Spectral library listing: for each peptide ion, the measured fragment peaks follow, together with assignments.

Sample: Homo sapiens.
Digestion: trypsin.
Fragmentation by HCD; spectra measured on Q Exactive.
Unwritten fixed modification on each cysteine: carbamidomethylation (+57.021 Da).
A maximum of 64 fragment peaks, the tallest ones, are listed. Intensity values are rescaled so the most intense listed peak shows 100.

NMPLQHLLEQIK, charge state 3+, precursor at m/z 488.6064
101.0710 13 imm(Q)
104.0528 14 imm(M)
110.0712 16 imm(H)
120.0804 7
125.0708 14
129.1019 16 y1-H2O+
130.0859 16 y1-NH3+
147.1124 23 y1+
153.0654 35
159.0581 28
170.0919 100
173.0738 5
183.1487 39
184.0424 10
201.0686 10
211.1435 18
218.0951 47 a2+
221.1028 6
223.1549 5
242.1492 5
246.0900 7 b2+
249.0975 12
251.1494 9
258.1068 6
260.1960 15 y2+
266.1239 4
339.2016 20 PLQ internal
362.1801 8
370.2426 5 y3-H2O+
371.1884 10 LEQ internal
371.2294 6 y3-NH3+
379.2076 10 LQH internal
388.2536 6 y3+
406.9092 7 y10+++
407.1987 6
416.2385 5
440.7651 14 y7++
448.2661 7
476.2605 15 PLQH internal
480.2698 7
484.2740 6 LLEQ internal
492.2932 4 LQHL internal
493.2749 4 HLLE internal
495.7890 14 y8-H2O++
496.2845 13 y8-NH3++
517.2968 14 y4+
544.3192 4
561.3398 13 y9++
589.3456 13 PLQHL internal
604.3129 4
609.8622 25 y10++
621.3335 9
630.3801 26 y5+
702.4319 8 PLQHLL internal
732.3695 5
734.4185 8
743.4628 22 y6+
831.4679 10
862.4850 6
880.5222 29 y7+
959.5280 11
991.5560 10 y8-NH3+
1008.5840 9 y8+
1121.6543 4 y9+
Reliability: confident, 99%